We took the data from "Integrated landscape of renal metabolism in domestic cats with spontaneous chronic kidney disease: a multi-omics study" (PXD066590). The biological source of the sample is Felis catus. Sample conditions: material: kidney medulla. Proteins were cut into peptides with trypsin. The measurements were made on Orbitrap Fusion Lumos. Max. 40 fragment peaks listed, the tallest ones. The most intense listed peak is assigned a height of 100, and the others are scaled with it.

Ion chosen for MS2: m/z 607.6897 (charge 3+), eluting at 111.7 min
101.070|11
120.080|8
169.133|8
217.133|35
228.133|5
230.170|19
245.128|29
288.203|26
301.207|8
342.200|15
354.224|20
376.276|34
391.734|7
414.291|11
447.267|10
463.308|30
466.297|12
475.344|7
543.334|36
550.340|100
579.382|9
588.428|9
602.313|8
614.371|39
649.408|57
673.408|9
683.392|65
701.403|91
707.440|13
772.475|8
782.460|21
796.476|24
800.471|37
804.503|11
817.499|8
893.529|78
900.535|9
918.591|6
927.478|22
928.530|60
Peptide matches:
#1 (+229.16)-ALEASVQPFVSSK(+229.16) 0.99
PTMs: a TMT 6/10/11-plex tag on the N-terminus and a TMT 6/10/11-plex tag on K13
Elemental formula: C77[13C]8H139N17[15N]2O24
Calculated mass: 1820.0449 Da
Intensity explained: 82%
Cleavages seen: 12 of 12
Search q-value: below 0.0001
Protein match: Enoyl-[acyl-carrier-protein] reductase, mitochondrial (MECR, A0ABI8A2H0)
Protein positions: 280-292
Residues the ladder does not order: none
What each peak is:
101.070,imm. Q
120.080,imm. F
217.133,int PF-CO
228.133,int VQ
230.170,cleaved tag
245.128,int PF
301.207,b1+
376.276,y1+
414.291,b2+
447.267,y6++
463.308,y2+
543.334,b3+
550.340,y3+
614.371,b4+
649.408,y4+
673.408,a5+
683.392,b5-H2O+
701.403,b5+
772.475,a6+
782.460,b6-H2O+
796.476,y5+
800.471,b6+
893.529,y6+
900.535,a7+
928.530,b7+